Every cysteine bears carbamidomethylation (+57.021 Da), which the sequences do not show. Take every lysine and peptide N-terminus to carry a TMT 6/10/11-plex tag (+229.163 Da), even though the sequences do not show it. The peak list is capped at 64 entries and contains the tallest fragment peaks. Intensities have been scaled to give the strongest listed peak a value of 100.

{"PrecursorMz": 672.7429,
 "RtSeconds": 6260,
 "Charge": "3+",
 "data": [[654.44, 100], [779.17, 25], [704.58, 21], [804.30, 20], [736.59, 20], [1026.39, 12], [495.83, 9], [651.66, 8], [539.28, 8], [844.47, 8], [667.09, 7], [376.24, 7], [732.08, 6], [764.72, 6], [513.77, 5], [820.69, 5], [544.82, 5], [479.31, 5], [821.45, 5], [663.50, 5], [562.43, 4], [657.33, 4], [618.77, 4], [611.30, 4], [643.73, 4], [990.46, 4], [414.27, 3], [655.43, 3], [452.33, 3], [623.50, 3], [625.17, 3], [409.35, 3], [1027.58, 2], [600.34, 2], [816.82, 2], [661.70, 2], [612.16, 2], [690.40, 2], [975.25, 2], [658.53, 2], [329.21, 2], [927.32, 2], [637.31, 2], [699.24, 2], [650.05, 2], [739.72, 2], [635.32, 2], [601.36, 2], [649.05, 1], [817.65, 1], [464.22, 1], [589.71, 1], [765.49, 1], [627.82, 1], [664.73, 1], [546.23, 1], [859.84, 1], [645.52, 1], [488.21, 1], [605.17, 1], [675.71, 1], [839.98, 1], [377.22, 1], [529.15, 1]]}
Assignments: y1 +K 376.24; y2 +Y 539.28; y6 990.46; y6(2+) 495.83; b7 1026.39; b7(2+) 513.77; b8(2+) +P 562.43; b9(2+) +L 618.77; y1 13C 377.22; b7 13C 1027.58
Best candidate: LENLIDVPLIQYK
Certainty: 90%
Modifications: only the fixed ones
Calculated mass: 2015.2073 Da
Error: -0.2 ppm
Bond coverage: 5 of 12
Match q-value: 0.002
Taxon: Mus musculus

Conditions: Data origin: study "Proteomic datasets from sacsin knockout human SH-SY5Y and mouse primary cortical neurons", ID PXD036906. Organism of origin: Mus musculus. Protein digestion was performed with trypsin. Acquired with CID fragmentation. Fragment m/z values are accurate only to about 0.5.